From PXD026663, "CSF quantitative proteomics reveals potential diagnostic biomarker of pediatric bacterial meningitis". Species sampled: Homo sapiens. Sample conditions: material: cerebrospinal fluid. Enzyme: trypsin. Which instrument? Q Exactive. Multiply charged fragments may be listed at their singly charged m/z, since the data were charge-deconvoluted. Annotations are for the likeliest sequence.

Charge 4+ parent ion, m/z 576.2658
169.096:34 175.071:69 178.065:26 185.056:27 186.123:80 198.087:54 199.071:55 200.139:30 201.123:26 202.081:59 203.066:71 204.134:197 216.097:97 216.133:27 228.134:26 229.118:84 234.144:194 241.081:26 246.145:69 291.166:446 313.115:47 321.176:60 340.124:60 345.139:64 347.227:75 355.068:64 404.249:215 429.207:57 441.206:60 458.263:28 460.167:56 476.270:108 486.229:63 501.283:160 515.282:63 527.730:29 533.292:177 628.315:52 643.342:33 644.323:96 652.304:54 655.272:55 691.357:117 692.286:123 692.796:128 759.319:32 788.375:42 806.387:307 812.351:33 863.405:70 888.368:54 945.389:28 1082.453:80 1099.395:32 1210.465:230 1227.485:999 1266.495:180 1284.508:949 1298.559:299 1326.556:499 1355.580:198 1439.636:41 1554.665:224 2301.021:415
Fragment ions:
234.144 → y2 +SK
347.227 → y3 +L
476.270 → y4 +E
691.357 → y6 +SQ
806.387 → y7 +D
186.123 → b1 +[+57.0215]-K
486.229 → b4 +AND
945.389 → b8
1082.453 → b9 +H
1284.508 → b11 +SD
692.286 → b12^2 +V
216.133 → y2-H2O
458.263 → y4-H2O
788.375 → y7-H2O
1266.495 → b11-H2O
340.124 → int(HSD)
345.139 → int(SQE)
460.167 → int(ESNE)
Putative peptide: [+57.0215]-KANDESNEHSDVIDSQELSK
ID confidence: toss-up
Lower-ranked matches: KANDESNEH[+57.0215]SDVIDSQELSK (long shot); K[+57.0215]ANDESNEHSDVIDSQELSK (long shot)
Neutral mass: 2301.034 Da